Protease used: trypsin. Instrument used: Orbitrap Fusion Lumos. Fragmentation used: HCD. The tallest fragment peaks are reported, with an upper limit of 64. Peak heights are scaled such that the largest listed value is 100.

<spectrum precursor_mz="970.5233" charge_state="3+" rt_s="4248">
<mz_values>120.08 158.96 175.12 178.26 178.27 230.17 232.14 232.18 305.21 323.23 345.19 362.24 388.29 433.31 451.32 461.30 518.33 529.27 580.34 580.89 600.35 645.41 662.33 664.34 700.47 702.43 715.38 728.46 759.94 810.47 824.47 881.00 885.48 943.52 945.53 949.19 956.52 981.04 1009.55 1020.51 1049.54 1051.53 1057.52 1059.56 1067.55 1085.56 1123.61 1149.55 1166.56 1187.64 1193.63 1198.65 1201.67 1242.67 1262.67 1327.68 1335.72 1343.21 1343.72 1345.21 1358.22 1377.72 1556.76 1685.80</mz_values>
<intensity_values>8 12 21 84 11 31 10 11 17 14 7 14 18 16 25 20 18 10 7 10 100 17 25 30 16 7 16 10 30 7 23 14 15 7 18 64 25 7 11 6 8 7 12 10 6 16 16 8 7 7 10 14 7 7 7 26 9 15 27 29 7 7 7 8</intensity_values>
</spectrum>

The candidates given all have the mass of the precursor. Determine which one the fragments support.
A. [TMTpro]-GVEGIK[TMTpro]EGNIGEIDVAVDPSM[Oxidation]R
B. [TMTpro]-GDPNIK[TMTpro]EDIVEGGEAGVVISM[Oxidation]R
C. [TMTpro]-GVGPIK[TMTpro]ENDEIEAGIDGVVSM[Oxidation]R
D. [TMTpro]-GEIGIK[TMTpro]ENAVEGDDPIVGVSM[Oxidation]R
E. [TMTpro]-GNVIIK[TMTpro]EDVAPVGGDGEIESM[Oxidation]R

[TMTpro]-GVGPIK[TMTpro]ENDEIEAGIDGVVSM[Oxidation]R, option C.

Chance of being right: 99%
Peak assignments: 600.35 = y6-CH4SO, 949.19 = precursor-CH4SO+++, 759.94 = b9++, 664.34 = y6, 1327.68 = y13-CH4SO, 824.47 = b10++, 175.12 = y1, 461.30 = b2, 945.53 = b12++, 518.33 = b3, 305.21 = tag ion, 645.41 = b7++, 700.47 = a5, 715.38 = y7-CH4SO, 1123.61 = b16++, 433.31 = a2, 1085.56 = y11-CH4SO, 885.48 = y9-CH4SO, 362.24 = b1, 881.00 = b11++, 1198.65 = y12-CH4SO, 1009.55 = b14++, 728.46 = b5, 580.89 = b6++, 1149.55 = y11, 1685.80 = y16-CH4SO, 702.43 = b8++, 345.19 = y3-CH4SO, 1556.76 = y15-CH4SO, 981.04 = b13++, 1242.67 = b19-NH3++, 1020.51 = y10